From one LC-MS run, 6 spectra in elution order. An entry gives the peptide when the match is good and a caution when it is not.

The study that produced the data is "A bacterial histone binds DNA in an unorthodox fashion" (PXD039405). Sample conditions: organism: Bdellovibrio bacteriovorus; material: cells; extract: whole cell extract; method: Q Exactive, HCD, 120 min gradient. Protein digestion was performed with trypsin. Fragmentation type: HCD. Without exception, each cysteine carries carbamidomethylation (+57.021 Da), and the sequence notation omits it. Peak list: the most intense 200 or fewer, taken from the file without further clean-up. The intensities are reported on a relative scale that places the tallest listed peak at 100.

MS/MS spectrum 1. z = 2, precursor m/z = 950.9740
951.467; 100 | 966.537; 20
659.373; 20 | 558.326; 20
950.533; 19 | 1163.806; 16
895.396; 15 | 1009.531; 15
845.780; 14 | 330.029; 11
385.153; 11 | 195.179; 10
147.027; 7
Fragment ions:
mz,ion
558.33,y5
659.37,y6
966.54,y9
Assignment: IQSEYNEAHGITPQSVK (prob. 60%); alternatively other (prob. 40%)
Precursor neutral mass: 1899.933 Da

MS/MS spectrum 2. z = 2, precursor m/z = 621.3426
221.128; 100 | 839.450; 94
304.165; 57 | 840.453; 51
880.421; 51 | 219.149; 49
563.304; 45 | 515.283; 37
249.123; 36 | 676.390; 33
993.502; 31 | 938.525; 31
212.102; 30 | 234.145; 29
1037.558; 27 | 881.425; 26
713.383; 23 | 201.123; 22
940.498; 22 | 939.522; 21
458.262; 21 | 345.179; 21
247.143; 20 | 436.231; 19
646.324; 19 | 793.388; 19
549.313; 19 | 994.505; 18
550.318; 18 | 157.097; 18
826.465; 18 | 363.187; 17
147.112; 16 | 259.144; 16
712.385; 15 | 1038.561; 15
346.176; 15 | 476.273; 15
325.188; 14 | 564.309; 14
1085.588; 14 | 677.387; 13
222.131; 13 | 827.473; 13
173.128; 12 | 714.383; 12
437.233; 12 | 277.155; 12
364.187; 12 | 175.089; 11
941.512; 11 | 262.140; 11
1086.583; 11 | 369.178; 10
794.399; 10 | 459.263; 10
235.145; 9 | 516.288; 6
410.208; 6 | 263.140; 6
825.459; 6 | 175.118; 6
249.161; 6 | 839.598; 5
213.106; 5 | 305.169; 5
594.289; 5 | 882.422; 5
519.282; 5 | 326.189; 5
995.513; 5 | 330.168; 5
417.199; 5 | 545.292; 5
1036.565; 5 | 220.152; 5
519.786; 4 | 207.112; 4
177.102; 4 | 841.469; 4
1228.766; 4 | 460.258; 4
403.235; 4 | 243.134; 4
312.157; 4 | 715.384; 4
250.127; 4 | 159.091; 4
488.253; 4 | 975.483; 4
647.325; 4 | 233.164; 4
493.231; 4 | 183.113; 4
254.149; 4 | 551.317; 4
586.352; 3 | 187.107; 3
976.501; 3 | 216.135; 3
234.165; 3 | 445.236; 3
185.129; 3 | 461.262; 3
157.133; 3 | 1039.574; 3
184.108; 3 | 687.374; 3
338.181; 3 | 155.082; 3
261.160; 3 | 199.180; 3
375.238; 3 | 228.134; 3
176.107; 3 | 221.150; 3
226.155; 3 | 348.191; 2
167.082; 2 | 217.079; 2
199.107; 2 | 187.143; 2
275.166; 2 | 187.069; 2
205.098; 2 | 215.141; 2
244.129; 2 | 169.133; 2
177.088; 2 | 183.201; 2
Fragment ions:
mz,ion
147.11,y1
157.10,b2
216.14,y2-H2O
234.15,y2
304.17,b3
305.17,b3 13C
312.16,int(SIE-H2O)
330.17,int(SIE)
345.18,y3-H2O
346.18,int(YLS-H2O)
363.19,y3
364.19,int(YLS)
375.24,a4
403.24,b4
410.21,int(FVY)
417.20,int(SIES)
458.26,y4-H2O
459.26,y4-H2O 13C
476.27,y4
545.29,y5-H2O
563.30,y5
564.31,y5 13C
676.39,y6
677.39,y6 13C
839.45,y7
840.45,y7 13C
938.53,y8
939.52,y8 13C
1085.59,y9
1086.58,y9 13C
Assignment: GVFVYLSIESK (prob. 99%)
Modifications: none
Protein's organism: Bdellovibrio bacteriovorus
Precursor neutral mass: 1240.671 Da
Probably co-isolated: AMPNLYIGFGR, charge 2, m/z 619.82; its peaks: y1 175.12, y4 436.23, y5 549.31, y7 825.46, y9 1036.57

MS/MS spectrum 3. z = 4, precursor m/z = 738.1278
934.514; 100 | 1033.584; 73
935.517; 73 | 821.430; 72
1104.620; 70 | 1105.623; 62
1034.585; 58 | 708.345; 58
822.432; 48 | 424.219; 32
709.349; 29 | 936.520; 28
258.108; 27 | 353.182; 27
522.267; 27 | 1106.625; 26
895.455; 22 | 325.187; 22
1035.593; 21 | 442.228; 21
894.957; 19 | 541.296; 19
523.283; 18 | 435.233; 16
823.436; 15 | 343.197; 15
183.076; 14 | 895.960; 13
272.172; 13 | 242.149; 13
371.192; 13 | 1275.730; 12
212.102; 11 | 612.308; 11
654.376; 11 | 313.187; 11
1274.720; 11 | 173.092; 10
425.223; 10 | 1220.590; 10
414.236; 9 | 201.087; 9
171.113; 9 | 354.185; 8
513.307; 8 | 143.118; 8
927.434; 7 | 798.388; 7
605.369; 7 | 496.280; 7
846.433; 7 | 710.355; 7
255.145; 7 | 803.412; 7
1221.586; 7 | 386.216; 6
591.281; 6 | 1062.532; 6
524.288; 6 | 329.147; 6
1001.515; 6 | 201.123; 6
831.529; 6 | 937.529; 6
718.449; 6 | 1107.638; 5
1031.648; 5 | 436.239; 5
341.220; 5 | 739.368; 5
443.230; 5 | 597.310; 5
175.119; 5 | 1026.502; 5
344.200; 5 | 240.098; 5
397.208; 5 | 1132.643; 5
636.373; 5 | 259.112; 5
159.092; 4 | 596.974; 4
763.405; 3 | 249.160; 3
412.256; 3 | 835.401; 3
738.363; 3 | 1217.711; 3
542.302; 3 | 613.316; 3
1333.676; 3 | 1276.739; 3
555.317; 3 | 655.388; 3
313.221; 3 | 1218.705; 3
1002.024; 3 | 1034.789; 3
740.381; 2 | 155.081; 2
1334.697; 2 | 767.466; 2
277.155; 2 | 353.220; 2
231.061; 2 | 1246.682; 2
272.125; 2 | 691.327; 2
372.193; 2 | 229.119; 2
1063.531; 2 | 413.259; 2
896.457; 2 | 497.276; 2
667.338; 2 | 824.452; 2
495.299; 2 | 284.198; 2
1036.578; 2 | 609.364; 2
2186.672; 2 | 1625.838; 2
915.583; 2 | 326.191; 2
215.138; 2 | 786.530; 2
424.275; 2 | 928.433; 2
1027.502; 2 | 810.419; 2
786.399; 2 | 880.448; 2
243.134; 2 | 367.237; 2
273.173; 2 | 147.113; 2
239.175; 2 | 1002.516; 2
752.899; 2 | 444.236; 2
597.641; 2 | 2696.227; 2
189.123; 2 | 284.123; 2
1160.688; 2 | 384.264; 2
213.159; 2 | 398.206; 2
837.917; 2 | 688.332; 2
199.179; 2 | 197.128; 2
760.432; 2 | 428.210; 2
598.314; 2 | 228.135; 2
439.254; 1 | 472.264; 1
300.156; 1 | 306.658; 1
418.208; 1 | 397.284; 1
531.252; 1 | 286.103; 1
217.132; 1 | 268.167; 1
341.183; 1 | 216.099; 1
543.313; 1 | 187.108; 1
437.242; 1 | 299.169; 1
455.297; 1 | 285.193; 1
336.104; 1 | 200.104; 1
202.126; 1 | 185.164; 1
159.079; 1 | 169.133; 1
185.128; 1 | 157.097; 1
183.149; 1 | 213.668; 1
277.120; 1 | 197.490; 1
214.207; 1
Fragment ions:
mz,ion
159.09,imm W
175.12,y1
249.16,a2
277.16,b2
306.66,y6++
386.22,y4
591.28,b5
596.97,y17+++
597.31,y17+++ 13C
597.64,y17+++ 13C2
612.31,y6
613.32,y6 13C
667.34,y12++
688.33,b6
798.39,y7
835.40,b7
837.92,y16-NH3++
846.43,y16++
894.96,y17++
895.46,y17++ 13C
895.96,y17++ 13C2
896.46,y17++ 13C3
927.43,y8
928.43,y8 13C
1001.52,y20++
1002.02,y20++ 13C
1026.50,y9
1027.50,y9 13C
1062.53,b10
1063.53,b10 13C
1220.59,y11
1221.59,y11 13C
1333.68,y12
Assignment: IYAENPFLGGVPSTGLLGHVEWPEGPGR (prob. 90%)
Modifications: none
Protein's organism: Bdellovibrio bacteriovorus
Precursor neutral mass: 2948.482 Da
Probably co-isolated: EAGLAVIIWSYPR, charge 2, m/z 737.91; its peaks: b2 201.09, b3 258.11, y2 272.17, b4 371.19, y3 435.23, b5 442.23, y4 522.27, b6 541.30, y5 708.35, b8 767.47, y6 821.43, y7 934.51, y8 1033.58, y9 1104.62, y10 1217.71

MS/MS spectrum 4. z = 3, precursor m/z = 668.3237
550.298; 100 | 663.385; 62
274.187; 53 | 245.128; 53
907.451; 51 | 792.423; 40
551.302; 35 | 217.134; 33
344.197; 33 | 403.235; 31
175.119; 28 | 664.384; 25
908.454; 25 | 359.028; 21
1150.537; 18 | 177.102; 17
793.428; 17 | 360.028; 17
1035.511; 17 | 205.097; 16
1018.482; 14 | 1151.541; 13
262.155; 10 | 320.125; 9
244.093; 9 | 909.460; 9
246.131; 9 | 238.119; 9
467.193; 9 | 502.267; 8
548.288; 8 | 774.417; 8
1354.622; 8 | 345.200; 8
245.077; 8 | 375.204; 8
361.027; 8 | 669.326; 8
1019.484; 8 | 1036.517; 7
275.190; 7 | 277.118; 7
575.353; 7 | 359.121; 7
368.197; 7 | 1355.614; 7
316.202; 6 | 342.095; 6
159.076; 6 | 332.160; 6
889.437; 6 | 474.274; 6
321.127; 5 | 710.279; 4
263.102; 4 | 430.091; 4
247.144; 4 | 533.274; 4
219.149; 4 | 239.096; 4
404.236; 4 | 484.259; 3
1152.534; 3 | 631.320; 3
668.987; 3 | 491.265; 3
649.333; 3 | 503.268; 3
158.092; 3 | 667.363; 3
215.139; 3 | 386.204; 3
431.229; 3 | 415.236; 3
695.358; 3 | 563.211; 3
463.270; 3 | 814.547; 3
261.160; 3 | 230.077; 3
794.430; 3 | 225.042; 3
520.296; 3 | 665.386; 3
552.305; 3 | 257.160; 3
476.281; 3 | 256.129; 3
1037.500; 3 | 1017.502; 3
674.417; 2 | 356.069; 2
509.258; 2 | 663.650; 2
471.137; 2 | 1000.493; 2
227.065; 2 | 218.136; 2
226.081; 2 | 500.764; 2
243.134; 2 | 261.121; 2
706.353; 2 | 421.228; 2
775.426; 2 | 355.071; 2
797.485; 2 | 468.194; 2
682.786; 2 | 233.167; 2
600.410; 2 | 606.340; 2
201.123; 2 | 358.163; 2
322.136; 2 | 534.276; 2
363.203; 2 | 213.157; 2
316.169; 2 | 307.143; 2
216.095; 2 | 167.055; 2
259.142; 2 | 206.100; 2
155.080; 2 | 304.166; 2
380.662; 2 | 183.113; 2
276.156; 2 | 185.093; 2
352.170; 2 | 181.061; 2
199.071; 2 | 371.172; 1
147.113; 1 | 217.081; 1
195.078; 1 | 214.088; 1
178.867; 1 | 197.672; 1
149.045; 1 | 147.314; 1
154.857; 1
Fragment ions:
mz,ion
158.09,y1-NH3
159.08,b2
175.12,y1
177.10,int(FG-CO)
185.09,int(SP)
205.10,int(FG)
206.10,int(FG) 13C
215.14,int(EL-CO)
217.08,int(DE-CO)
217.13,int(PF-CO)
218.14,int(PF-CO) 13C
219.15,int(FV-CO)
227.07,int(DE-H2O)
233.17,int(LF-CO)
238.12,b3-H2O
243.13,int(EL)
244.09,int(DQ)
245.08,int(DE)
245.13,int(PF)
246.13,int(PF) 13C
247.14,int(FV)
256.13,b3
257.16,y2-NH3
261.16,int(LF)
263.10,int(FD)
274.19,y2
275.19,y2 13C
277.12,int(FE)
304.17,int(VFG)
320.13,int(GFD)
332.16,int(SPF)
344.20,int(PFV)
345.20,int(PFV) 13C
358.16,int(DEL)
359.12,int(DQD)
386.20,y3-NH3
431.23,int(SPFV)
467.19,int(FGFD)
468.19,int(FGFD) 13C
474.27,a5
484.26,b5-H2O
491.27,int(PFVF)
502.27,b5
503.27,b5 13C
509.26,y8-H2O++
533.27,y4-NH3
534.28,y4-NH3 13C
548.29,int(PFVFG)
550.30,y4
551.30,y4 13C
552.31,y4 13C2
631.32,b6-H2O
649.33,b6
663.39,y5
664.38,y5 13C
665.39,y5 13C2
695.36,int(PFVFGF)
706.35,b7
774.42,y6-H2O
775.43,y6-H2O 13C
792.42,y6
793.43,y6 13C
794.43,y6 13C2
889.44,y7-H2O
907.45,y7
908.45,y7 13C
909.46,y7 13C2
1017.50,y8-H2O
1018.48,y8-NH3
1019.48,y8-NH3 13C
1035.51,y8
1036.52,y8 13C
1150.54,y9
1151.54,y9 13C
1152.53,y9 13C2
1354.62,y11
1355.61,y11 13C
Assignment: ASPFVFGFDQDELFEVR (prob. 99%)
Modifications: none
Protein's organism: Bdellovibrio bacteriovorus
Precursor neutral mass: 2001.949 Da

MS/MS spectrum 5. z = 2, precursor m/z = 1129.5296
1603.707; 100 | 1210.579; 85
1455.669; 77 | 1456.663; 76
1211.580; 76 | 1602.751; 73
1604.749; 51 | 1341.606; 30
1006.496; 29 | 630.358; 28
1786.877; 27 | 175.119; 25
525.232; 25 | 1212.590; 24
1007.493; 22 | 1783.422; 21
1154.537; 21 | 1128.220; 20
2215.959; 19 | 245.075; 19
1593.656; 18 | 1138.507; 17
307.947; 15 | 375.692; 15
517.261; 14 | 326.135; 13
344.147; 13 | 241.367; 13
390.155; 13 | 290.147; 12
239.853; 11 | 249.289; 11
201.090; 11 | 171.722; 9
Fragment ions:
mz,ion
175.12,y1
245.08,b2
290.15,y2
326.14,b3-H2O
344.15,b3
525.23,b5-H2O
630.36,y5
1006.50,y8
1007.49,y8 13C
1210.58,y10
1211.58,y10 13C
1212.59,y10 13C2
1341.61,y11
1455.67,y12
1456.66,y12 13C
1602.75,y13
1786.88,y15
Assignment: EDVQALFNMGFFNDIQVDR (prob. 99%)
Modifications: none
Protein's organism: Bdellovibrio bacteriovorus
Precursor neutral mass: 2257.045 Da

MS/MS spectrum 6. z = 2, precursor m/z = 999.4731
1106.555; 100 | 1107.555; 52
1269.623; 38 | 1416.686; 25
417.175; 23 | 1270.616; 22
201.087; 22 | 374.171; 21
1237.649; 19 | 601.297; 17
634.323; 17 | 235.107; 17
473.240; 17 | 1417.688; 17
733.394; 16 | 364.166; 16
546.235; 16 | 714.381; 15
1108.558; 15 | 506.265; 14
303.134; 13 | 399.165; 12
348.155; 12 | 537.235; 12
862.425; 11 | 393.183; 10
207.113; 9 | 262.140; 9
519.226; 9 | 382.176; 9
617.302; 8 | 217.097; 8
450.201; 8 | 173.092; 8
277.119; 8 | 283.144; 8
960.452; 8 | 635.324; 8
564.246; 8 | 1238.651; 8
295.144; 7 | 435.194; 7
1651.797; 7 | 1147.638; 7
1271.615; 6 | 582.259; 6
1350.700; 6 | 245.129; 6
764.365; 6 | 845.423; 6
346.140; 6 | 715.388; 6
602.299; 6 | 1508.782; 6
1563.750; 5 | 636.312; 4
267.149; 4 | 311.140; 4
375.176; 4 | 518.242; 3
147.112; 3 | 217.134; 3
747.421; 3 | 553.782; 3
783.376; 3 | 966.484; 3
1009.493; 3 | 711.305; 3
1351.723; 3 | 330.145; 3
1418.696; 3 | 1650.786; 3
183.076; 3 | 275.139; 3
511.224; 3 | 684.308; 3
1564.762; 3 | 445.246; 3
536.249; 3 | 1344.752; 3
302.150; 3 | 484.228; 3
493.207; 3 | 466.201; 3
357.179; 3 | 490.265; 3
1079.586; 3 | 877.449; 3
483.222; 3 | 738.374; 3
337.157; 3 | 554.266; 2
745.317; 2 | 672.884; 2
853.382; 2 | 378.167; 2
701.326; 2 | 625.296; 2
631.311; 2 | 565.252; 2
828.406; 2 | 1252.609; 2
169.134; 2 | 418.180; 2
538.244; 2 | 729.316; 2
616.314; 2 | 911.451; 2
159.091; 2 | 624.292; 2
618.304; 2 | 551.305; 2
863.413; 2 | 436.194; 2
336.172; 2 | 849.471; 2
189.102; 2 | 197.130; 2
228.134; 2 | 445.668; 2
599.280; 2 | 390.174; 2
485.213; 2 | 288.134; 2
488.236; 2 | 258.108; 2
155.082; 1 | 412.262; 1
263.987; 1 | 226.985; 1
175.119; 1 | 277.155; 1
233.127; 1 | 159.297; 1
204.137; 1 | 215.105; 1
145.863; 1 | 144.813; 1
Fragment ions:
mz,ion
147.11,y1
173.09,a2
183.08,b2-H2O
201.09,b2
207.11,int(FS-CO)
217.10,int(FS-H2O)
217.13,int(PF-CO)
228.13,int(VQ)
235.11,int(FS)
245.13,int(PF)
262.14,y2
267.15,int(FF-CO)
277.12,int(FE)
283.14,int(FY-CO)
295.14,int(FF)
311.14,int(FY)
330.15,b3-H2O
348.16,b3
357.18,int(EVQ)
364.17,int(FSF-H2O)
374.17,int(PFE)
375.18,int(PFE) 13C
382.18,int(FSF)
393.18,y3
417.18,b4-H2O
418.18,b4-H2O 13C
435.19,b4
436.19,b4 13C
473.24,int(PFEV)
506.27,y4
537.24,int(YPFE)
553.78,y9++
564.25,b5-H2O
565.25,b5-H2O 13C
582.26,b5
601.30,int(PFEVQ)
602.30,int(PFEVQ) 13C
616.31,y5-H2O
617.30,y5-NH3
618.30,y5-NH3 13C
634.32,y5
635.32,y5 13C
701.33,a6
711.31,b6-H2O
714.38,int(PFEVQI)
715.39,int(PFEVQI) 13C
729.32,b6
733.39,y6
845.42,y7-NH3
862.43,y7
1009.49,y8
1106.56,y9
1107.56,y9 13C
1108.56,y9 13C2
1252.61,y10-NH3
1269.62,y10
1270.62,y10 13C
1271.62,y10 13C2
1416.69,y11
1417.69,y11 13C
1418.70,y11 13C2
1563.75,y12
1564.76,y12 13C
1650.79,y13
Assignment: EAFSFFYPFEVQIMDK (prob. 99%)
Modifications: none
Protein's organism: Bdellovibrio bacteriovorus
Precursor neutral mass: 1996.932 Da
Probably co-isolated: VDYLGTIGTIVEISEAYR, charge 2, m/z 1000.02; its peaks: y1 175.12, b3 378.17, y5 625.30, y6 738.37, y8 966.48, y11 1237.65